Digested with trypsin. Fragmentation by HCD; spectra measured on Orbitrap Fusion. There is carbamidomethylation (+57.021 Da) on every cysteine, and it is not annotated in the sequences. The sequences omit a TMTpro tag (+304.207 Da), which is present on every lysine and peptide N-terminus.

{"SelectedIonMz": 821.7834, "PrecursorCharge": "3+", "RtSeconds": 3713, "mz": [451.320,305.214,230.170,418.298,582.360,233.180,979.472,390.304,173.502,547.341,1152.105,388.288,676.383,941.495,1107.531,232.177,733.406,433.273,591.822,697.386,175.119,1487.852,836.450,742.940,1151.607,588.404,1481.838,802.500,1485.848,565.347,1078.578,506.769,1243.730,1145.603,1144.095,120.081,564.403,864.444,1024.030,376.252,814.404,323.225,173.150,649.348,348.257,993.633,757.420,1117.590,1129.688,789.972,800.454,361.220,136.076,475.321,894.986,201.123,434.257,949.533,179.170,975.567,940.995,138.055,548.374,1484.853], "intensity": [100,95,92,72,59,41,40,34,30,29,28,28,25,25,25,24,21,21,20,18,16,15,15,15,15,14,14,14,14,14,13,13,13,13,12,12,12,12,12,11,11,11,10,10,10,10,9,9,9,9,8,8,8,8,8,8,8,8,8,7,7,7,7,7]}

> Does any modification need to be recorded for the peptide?
None.

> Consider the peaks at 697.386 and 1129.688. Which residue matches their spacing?
A residue mass of 432.302, that of lysine (K) with a TMTpro tag, matches the observed gap of 432.302.

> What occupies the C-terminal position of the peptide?
Lysine, symbol K.

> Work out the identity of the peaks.
ion	m/z
y1+ +K	451.320
y2+ +M	582.360
y3+ +D	697.386
y4+ +K	1129.688
y4++	565.347
y5+ +N	1243.730
y7++ +QI	742.940
y8++ +D	800.454
b1+ +I	418.298
b2+ +E	547.341
b3+ +E	676.383
b4+ +G	733.406
b5+ +M	864.444
b6+ +D	979.472
b7+ +Q	1107.531
b11++	941.495
a1+	390.304
a5+	836.450
tag ion	305.214

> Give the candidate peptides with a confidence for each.
IEEGMDQINKDMK [99%]

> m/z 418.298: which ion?
For m/z 418.298, the assignment is b1+: the first residue (I), charge 1+.